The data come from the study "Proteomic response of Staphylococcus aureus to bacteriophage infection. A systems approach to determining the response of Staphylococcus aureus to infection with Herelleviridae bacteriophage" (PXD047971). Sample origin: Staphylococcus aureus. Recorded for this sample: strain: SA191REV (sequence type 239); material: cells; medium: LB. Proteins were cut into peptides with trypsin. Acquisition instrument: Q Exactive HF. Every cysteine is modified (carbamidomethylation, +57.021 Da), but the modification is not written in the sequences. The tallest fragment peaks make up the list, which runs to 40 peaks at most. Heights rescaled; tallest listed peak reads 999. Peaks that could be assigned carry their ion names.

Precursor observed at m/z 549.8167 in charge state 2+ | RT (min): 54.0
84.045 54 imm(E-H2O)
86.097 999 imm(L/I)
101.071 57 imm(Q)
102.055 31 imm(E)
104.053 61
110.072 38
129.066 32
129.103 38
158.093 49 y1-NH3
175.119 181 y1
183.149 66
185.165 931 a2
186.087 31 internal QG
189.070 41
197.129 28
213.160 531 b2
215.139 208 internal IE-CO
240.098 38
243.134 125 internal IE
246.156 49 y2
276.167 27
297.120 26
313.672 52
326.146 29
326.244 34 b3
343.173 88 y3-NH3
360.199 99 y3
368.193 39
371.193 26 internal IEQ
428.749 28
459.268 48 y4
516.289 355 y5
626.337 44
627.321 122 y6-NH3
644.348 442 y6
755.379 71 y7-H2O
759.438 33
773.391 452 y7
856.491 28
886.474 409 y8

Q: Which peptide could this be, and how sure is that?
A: LVIEQGVNAR (0.99)

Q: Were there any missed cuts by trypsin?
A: Zero missed sites.